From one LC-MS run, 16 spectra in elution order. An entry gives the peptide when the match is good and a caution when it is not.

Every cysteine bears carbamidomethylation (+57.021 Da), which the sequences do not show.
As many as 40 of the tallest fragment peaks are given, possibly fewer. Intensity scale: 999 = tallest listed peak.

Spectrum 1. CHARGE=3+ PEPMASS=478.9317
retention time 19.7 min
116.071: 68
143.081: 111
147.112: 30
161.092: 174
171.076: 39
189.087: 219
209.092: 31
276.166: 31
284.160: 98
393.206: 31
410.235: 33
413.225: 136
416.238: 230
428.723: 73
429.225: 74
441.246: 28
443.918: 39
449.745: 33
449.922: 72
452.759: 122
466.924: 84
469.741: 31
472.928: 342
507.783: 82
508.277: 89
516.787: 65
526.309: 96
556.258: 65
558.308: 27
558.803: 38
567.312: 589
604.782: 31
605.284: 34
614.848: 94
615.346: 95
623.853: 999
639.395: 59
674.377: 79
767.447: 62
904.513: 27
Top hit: STLTQHQIIHTR
Est. probability: 99%
Cleavages seen: 10 of 11 | Neutral mass: 1433.773 Da
Fragment assignments: y2 +TR (276.166), y3 +H (413.225), y4 +I (526.309), y5 +I (639.395), y6 +Q (767.447), y7 +H (904.513), y7(2+) (452.759), y8(2+) +Q (516.787), y9(2+) +T (567.312), y10(2+) +L (623.853), y10(3+) (416.238), y11(2+) +T (674.377), y11(3+) (449.922), b2 +ST (189.087), y8-H2O(2+) (507.783), y8-NH3(2+) (508.277), y9-H2O(2+) (558.308), y9-NH3(2+) (558.803), y10-H2O(2+) (614.848), y10-NH3(2+) (615.346), b2-H2O (171.076), b3-H2O (284.160), a2 (161.092), parent-H2O(3+) (472.928)

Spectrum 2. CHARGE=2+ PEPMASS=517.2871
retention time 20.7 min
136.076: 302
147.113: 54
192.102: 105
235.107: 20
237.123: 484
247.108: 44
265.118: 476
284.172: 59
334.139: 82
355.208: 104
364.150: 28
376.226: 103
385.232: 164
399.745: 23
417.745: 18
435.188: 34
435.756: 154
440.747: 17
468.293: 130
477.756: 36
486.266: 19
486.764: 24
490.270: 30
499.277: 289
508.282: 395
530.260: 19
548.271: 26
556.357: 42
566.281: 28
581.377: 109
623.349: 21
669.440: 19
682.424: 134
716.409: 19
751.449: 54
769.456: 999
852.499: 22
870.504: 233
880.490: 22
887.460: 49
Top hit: YTSTLIAHK
Est. probability: 99%
Cleavages seen: 8 of 8 | Neutral mass: 1032.560 Da
Fragment assignments: y1 +K (147.113), y2 +H (284.172), y3 +A (355.208), y4 +I (468.293), y5 +L (581.377), y6 +T (682.424), y7 +S (769.456), y7(2+) (385.232), y8 +T (870.504), y8(2+) (435.756), b2 +YT (265.118), b5 +STL (566.281), b8 +IAH (887.460), y7-H2O (751.449), y7-H2O(2+) (376.226), y8-H2O (852.499), b2-H2O (247.108), b3-H2O (334.139), b4-H2O (435.188), b5-H2O (548.271), a2 (237.123), parent-H2O(2+) (508.282), imm Y (136.076)

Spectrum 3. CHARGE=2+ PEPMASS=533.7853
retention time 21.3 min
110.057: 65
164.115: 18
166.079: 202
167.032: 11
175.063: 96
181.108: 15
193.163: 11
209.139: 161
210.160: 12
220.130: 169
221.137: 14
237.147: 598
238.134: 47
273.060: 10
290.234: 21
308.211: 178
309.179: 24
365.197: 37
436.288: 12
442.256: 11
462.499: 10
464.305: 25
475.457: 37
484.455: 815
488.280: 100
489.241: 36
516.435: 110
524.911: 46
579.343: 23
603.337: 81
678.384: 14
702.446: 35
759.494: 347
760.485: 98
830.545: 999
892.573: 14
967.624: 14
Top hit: VHAGVDVVDR
Est. probability: 60%
Neutral mass: 1065.556 Da
Fragment assignments: y4 (488.280), b4 (365.197), a2 (209.139)

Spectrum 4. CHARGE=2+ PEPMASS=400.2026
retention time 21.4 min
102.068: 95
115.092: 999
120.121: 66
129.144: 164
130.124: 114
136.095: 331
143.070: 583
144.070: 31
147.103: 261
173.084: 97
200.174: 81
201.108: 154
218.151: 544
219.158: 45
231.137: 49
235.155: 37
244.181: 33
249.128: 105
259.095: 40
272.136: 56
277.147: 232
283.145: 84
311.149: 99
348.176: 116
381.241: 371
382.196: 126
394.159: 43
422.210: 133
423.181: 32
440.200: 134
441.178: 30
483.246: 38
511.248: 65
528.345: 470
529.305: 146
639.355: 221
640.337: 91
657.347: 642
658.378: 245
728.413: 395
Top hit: AAEFYAK
Est. probability: 60%
Neutral mass: 798.391 Da
Fragment assignments: y2 +AK (218.151), y4-NH3 (511.248)

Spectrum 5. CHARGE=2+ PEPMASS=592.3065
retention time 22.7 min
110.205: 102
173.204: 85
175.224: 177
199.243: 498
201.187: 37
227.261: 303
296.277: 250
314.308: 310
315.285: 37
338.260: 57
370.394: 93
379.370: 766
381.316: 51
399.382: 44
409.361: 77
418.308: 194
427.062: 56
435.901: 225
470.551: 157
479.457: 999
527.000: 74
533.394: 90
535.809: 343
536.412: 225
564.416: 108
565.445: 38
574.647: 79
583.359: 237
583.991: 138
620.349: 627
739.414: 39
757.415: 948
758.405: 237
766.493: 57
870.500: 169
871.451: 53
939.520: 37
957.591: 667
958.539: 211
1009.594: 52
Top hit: LLSIHSDQDR
Est. probability: 60%
Neutral mass: 1182.598 Da
Fragment assignments: no assignments

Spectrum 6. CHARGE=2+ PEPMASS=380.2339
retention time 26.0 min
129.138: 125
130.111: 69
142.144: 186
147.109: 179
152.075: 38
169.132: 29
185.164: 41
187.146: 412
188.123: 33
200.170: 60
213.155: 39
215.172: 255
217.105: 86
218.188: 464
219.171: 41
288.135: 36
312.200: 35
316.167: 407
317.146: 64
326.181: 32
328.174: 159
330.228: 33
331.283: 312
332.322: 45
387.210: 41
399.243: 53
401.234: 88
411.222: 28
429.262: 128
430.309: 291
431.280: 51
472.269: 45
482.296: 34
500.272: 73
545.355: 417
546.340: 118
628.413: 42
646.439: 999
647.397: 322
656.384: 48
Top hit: ITDVLAK
Est. probability: 60%
Neutral mass: 758.453 Da
Fragment assignments: y4 (430.309), b4-H2O (411.222), a2 (187.146)

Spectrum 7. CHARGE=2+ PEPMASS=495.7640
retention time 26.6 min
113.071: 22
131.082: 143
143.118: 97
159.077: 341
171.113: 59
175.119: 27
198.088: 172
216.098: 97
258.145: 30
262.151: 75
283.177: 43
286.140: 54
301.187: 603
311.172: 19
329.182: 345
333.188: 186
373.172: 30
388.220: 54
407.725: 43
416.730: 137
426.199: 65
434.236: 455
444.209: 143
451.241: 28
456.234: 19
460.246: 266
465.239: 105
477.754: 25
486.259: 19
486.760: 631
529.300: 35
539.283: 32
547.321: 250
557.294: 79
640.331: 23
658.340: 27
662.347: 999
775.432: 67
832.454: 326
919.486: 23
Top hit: ASGIDLTASR
Est. probability: 99%
Cleavages seen: 9 of 9 | Neutral mass: 989.513 Da
Fragment assignments: y1 +R (175.119), y2 +S (262.151), y3 +A (333.188), y4 +T (434.236), y5 +L (547.321), y6 +D (662.347), y7 +I (775.432), y7(2+) (388.220), y8 +G (832.454), y8(2+) (416.730), y9 +S (919.486), y9(2+) (460.246), b2 +AS (159.077), b3 +G (216.098), b4 +I (329.182), b5 +D (444.209), b6 +L (557.294), b7 +T (658.340), y8-H2O(2+) (407.725), y9-H2O(2+) (451.241), b3-H2O (198.088), b4-H2O (311.172), b5-H2O (426.199), b6-H2O (539.283), b7-H2O (640.331), a2 (131.082), a4 (301.187), a6 (529.300), parent-H2O(2+) (486.760), GI-CO internal (143.118), GI internal (171.113), SGI internal (258.145), GID internal (286.140), SGID internal (373.172)

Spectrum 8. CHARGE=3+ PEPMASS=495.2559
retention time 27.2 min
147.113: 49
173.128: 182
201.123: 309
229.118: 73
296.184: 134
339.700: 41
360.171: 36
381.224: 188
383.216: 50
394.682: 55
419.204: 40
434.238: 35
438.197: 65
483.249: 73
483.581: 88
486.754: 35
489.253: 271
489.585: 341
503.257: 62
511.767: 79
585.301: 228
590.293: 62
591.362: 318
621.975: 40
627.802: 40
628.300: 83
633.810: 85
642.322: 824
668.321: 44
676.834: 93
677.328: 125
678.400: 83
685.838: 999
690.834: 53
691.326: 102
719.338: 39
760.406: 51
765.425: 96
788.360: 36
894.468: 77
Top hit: LSNFQESSPLPHK
Est. probability: 99%
Cleavages seen: 10 of 12 | Neutral mass: 1482.746 Da
Fragment assignments: y1 +K (147.113), y3 +PH (381.224), y5 +PL (591.362), y5(2+) (296.184), y6 +S (678.400), y6(2+) (339.700), y7 +S (765.425), y7(2+) (383.216), y8 +E (894.468), y9(2+) +Q (511.767), y10(2+) +F (585.301), y11(2+) +N (642.322), y12(2+) +S (685.838), b2 +LS (201.123), b5 +NFQ (590.293), b6 +E (719.338), y9-NH3(2+) (503.257), y11-NH3(2+) (633.810), y12-H2O(2+) (676.834), y12-NH3(2+) (677.328), b7-H2O (788.360), a2 (173.128), parent-H2O(3+) (489.253), parent-NH3(3+) (489.585)

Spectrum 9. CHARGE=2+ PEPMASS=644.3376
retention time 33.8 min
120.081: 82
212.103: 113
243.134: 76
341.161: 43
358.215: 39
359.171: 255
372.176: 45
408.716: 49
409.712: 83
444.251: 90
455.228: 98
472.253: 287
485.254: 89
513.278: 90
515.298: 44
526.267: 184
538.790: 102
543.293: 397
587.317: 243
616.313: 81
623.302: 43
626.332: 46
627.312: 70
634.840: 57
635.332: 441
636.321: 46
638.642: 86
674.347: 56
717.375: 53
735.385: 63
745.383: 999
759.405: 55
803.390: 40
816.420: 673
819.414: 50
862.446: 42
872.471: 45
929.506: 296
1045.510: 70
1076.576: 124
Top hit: NPFLAPSSEAVR
Est. probability: 90%
Cleavages seen: 5 of 11 | Neutral mass: 1286.661 Da
Fragment assignments: y7 (745.383), y8 +A (816.420), y8(2+) (408.716), y9 +L (929.506), y10 +F (1076.576), y10(2+) (538.790), y11(2+) +P (587.317), b2 +NP (212.103), b3 +F (359.171), b4 +L (472.253), b5 +A (543.293), b3-H2O (341.161), b4-NH3 (455.228), b5-NH3 (526.267), a5 (515.298), parent-H2O(2+) (635.332), PFL internal (358.215), imm F (120.081)

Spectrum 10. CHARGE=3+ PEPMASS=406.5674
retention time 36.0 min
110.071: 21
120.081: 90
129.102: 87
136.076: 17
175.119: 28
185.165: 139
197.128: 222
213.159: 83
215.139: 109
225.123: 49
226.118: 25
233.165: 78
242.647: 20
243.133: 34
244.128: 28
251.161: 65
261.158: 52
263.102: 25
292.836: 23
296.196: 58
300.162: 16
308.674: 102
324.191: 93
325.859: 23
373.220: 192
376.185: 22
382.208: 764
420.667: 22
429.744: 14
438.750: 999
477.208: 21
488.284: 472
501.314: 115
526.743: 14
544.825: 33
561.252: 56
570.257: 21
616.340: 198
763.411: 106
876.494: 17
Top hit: ELVLFDKPTR
Est. probability: 99%
Cleavages seen: 8 of 9 | Neutral mass: 1216.680 Da
Fragment assignments: y1 +R (175.119), y3 +PT (373.220), y4 +K (501.314), y4(2+) (251.161), y5 +D (616.340), y5(2+) (308.674), y6 +F (763.411), y6(2+) (382.208), y7 +L (876.494), y7(2+) (438.750), y7(3+) (292.836), y8(2+) +V (488.284), y8(3+) (325.859), y9(2+) +L (544.825), b2 +EL (243.133), y4-NH3(2+) (242.647), y5-NH3(2+) (300.162), y7-H2O(2+) (429.744), b2-H2O (225.123), b3-H2O (324.191), a2 (215.139), LV-CO internal (185.165), LV internal (213.159), LF-CO internal (233.165), DK internal (244.128), LF internal (261.158), FD internal (263.102), LFD internal (376.185), imm F (120.081)

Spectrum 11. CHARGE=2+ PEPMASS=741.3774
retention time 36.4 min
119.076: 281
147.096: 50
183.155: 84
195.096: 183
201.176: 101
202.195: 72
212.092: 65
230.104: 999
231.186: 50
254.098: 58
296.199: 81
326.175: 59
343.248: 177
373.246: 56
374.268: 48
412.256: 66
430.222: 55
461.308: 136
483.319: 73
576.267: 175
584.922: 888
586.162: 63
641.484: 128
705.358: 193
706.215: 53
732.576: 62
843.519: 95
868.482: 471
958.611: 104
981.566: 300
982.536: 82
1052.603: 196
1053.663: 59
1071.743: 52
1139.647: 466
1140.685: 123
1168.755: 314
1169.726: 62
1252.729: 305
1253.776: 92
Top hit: TQLSALYEDSNIK
Est. probability: 60%
Neutral mass: 1480.740 Da
Fragment assignments: b4 (430.222), b3-NH3 (326.175)

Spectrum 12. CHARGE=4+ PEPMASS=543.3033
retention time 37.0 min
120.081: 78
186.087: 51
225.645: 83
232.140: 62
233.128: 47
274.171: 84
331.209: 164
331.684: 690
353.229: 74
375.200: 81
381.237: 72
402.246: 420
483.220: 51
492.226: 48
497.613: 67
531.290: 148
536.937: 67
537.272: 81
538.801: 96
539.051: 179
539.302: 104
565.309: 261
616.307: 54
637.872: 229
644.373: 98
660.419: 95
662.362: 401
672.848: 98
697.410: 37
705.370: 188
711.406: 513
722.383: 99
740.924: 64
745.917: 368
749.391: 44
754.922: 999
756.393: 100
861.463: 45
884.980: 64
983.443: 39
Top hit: RPVPPLTPRPYFSPYAVGR
Est. probability: 99%
Cleavages seen: 12 of 18 | Neutral mass: 2169.184 Da
Fragment assignments: y2 +GR (232.140), y3 +V (331.209), y4 +A (402.246), y5 +Y (565.309), y6 +P (662.362), y6(2+) (331.684), y7 +S (749.391), y7(2+) (375.200), y12(2+) (705.370), b3 +RPV (353.229), b4(2+) +P (225.645), b5(2+) +P (274.171), b6 +L (660.419), b7(2+) +T (381.237), b11(2+) (637.872), b12(2+) +F (711.406), b13(2+) +S (754.922), b15(2+) +PY (884.980), b13-H2O(2+) (745.917), parent-H2O(4+) (538.801), parent-NH3(4+) (539.051), imm F (120.081), parent-NH3(4+) M+1 (539.302)

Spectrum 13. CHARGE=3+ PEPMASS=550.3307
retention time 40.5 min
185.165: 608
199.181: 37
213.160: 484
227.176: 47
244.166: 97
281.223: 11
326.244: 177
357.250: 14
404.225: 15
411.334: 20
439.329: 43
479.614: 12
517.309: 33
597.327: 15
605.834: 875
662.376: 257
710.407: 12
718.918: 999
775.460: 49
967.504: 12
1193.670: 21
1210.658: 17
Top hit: VILLPNQTHYIIPK
Est. probability: 90%
Cleavages seen: 6 of 13 | Neutral mass: 1647.970 Da
Fragment assignments: y2 +PK (244.166), y3 +I (357.250), y10 (1210.658), y10(2+) (605.834), y11(2+) +L (662.376), y12(2+) +L (718.918), y12(3+) (479.614), y13(2+) +I (775.460), y13(3+) (517.309), b2 +VI (213.160), b3 +L (326.244), b4 +L (439.329), y12-NH3(2+) (710.407), a2 (185.165), a4 (411.334), IL-CO internal (199.181), IL internal (227.176)

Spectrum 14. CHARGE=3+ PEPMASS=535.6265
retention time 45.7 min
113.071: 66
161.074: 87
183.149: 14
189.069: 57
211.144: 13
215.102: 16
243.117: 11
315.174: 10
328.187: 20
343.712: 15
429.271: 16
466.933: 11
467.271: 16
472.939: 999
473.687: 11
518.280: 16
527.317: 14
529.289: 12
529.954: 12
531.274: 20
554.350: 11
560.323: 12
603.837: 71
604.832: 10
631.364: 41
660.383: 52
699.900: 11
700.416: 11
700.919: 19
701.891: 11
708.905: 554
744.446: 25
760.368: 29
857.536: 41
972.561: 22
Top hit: GMPLSSFLLKPMQR
Est. probability: 90%
Cleavages seen: 5 of 13 | Neutral mass: 1603.858 Da
Fragment assignments: y4 (531.274), y9(2+) (560.323), y10(2+) +S (603.837), y11(2+) +L (660.383), y12(2+) +P (708.905), y12(3+) (472.939), b2 +GM (189.069), y12-H2O(2+) (699.900), b10-NH3(2+) (529.289), a2 (161.074), parent-NH3(3+) (529.954)

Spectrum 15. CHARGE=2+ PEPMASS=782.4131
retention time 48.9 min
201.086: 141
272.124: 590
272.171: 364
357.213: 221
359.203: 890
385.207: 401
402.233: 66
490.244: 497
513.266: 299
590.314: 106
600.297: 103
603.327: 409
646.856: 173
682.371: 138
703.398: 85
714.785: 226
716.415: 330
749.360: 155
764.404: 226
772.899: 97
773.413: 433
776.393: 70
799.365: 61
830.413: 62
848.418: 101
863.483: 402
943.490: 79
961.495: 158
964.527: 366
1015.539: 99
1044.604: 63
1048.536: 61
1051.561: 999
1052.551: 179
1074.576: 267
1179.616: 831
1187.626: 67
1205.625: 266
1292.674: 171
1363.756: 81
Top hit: AEALQSTFLLMSPR
Est. probability: 99%
Cleavages seen: 11 of 13 | Neutral mass: 1562.812 Da
Fragment assignments: y2 +PR (272.171), y3 +S (359.203), y4 +M (490.244), y5 +L (603.327), y6 +L (716.415), y7 +F (863.483), y8 +T (964.527), y9 +S (1051.561), y10 +Q (1179.616), y10(2+) (590.314), y11(2+) +L (646.856), y12 +A (1363.756), y12(2+) (682.371), b2 +AE (201.086), b3 +A (272.124), b4 +L (385.207), b5 +Q (513.266), b6 +S (600.297), b8 +TF (848.418), b9 +L (961.495), b10 +L (1074.576), b11 +M (1205.625), b8-H2O (830.413), b9-H2O (943.490), b11-H2O (1187.626), a4 (357.213), parent-H2O(2+) (773.413)

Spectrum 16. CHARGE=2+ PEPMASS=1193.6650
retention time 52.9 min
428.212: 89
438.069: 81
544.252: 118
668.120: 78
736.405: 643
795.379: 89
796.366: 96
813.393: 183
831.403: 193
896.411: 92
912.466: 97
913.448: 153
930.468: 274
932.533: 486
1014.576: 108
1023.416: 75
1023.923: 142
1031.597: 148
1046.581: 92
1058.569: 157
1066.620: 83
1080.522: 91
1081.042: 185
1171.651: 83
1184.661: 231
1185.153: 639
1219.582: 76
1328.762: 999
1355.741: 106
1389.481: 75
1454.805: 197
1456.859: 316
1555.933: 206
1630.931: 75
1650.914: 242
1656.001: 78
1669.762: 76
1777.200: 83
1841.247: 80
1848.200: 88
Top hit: NLMNASTVVKPSIVPVPFTIMK
Est. probability: 90%
Cleavages seen: 8 of 21 | Neutral mass: 2385.315 Da
Fragment assignments: y6 (736.405), y8 +PV (932.533), y9 +V (1031.597), y12 +PSI (1328.762), y13 +K (1456.859), y14 +V (1555.933), y19(2+) (1014.576), b5 (544.252), b8 +STV (831.403), b9 +V (930.468), b10 +K (1058.569), b13 +PSI (1355.741), b14 +V (1454.805), b16 +PV (1650.914), b8-H2O (813.393), b9-H2O (912.466), b9-NH3 (913.448), b20-NH3(2+) (1046.581), parent-H2O(2+) (1184.661), parent-NH3(2+) (1185.153)

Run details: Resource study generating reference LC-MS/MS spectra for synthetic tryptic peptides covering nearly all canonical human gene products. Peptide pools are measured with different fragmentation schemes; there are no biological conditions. The peptide ions were fragmented by HCD. Origin: chemical peptide synthesis.